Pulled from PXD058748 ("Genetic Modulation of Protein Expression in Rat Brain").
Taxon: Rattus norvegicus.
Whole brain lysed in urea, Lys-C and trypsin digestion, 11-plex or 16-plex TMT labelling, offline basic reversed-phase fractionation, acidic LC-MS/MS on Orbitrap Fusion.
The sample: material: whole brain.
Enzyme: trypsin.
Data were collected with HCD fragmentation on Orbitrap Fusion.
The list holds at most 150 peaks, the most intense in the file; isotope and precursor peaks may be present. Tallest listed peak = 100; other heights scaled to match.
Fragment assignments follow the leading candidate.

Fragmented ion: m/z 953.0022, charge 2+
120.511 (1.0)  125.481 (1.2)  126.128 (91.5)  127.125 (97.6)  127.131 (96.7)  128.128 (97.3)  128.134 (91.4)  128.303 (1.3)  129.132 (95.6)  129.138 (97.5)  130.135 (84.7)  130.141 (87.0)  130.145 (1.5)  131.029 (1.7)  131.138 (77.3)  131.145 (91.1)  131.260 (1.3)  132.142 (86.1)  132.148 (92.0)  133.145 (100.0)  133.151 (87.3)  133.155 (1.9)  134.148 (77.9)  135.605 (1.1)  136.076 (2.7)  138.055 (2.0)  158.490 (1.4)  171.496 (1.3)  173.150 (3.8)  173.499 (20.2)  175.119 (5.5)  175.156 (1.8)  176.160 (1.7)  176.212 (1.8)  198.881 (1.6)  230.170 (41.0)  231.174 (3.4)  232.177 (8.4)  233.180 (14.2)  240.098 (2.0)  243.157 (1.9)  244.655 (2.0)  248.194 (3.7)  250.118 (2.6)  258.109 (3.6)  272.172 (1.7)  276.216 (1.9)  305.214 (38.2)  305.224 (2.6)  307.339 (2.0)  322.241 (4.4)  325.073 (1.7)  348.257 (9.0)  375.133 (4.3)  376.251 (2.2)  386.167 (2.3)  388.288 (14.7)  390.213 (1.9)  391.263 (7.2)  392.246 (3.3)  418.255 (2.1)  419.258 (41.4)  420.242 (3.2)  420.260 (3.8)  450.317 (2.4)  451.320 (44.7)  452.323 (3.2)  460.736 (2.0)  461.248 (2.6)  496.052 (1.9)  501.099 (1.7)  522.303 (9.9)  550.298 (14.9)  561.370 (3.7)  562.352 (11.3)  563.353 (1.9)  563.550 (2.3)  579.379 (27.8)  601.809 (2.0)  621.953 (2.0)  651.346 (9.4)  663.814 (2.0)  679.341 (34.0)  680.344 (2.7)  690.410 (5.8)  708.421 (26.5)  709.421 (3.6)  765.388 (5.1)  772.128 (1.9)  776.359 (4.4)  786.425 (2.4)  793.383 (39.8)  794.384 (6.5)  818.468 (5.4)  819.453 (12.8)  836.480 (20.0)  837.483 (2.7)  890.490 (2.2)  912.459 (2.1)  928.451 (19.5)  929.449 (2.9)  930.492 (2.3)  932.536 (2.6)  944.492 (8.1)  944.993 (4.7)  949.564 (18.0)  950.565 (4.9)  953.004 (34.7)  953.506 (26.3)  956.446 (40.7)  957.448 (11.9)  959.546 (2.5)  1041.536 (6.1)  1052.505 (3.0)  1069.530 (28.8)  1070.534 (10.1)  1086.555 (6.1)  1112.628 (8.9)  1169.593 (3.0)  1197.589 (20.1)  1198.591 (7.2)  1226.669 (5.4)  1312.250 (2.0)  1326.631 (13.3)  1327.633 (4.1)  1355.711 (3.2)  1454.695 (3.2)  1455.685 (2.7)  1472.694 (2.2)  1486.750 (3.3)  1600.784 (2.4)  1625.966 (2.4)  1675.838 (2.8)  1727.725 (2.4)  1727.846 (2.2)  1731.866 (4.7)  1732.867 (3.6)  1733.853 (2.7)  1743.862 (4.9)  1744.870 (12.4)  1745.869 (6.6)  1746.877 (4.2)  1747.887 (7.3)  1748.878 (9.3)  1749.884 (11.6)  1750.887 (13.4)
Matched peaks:
  451.320 y1 +K[+304.2071]
  579.379 y2 +Q
  708.421 y3 +E
  836.480 y4 +Q
  949.564 y5 +L
  1112.628 y6 +Y
  1226.669 y7 +N
  1355.711 y8 +E
  1486.750 y9 +M
  419.258 b1 +[+304.2071]-N
  550.298 b2 +M
  679.341 b3 +E
  793.383 b4 +N
  956.446 b5 +Y
  1069.530 b6 +L
  1197.589 b7 +Q
  1326.631 b8 +E
  1454.695 b9 +Q
  561.370 y2-H2O
  562.352 y2-NH3
  690.410 y3-H2O
  818.468 y4-H2O
  819.453 y4-NH3
  932.536 y5-NH3
  776.359 b4-NH3
  1052.505 b6-NH3
  391.263 a1
  522.303 a2
  651.346 a3
  765.388 a4
  928.451 a5
  1041.536 a6
  1169.593 a7
  944.492 precursor-NH3(2+)
  953.004 precursor(2+)
  240.098 internal-QE-H2O
  258.109 internal-QE
  375.133 internal-MEN
  386.167 internal-QEQ
  136.076 imm. Y
  305.214 cleaved tag
  126.128 reporter
  127.125 reporter
  127.131 reporter
  128.128 reporter
  128.134 reporter
  129.132 reporter
  129.138 reporter
  130.135 reporter
  130.141 reporter
  130.145 reporter
  131.138 reporter
  131.145 reporter
  132.142 reporter
  132.148 reporter
  133.145 reporter
  133.151 reporter
  133.155 reporter
  134.148 reporter
  420.260 b1 isotope
  452.323 y1 isotope
  563.353 y2-NH3 isotope
  680.344 b3 isotope
  709.421 y3 isotope
  794.384 b4 isotope
  837.483 y4 isotope
  929.449 a5 isotope
  944.993 precursor-NH3(2+) isotope
  950.565 y5 isotope
  953.506 precursor(2+) isotope
  957.448 b5 isotope
  1070.534 b6 isotope
  1198.591 b7 isotope
  1327.633 b8 isotope
Putative peptide: [+304.2071]-NMENYLQEQK[+304.2071] (prob. 99%)
Matched intensity: 87%
Bond coverage: 9 of 9
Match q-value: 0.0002
Protein match: Kinesin-like protein KIF3C (Kif3c, O55165)
Residues: 458-467
Protein's organism: Rattus norvegicus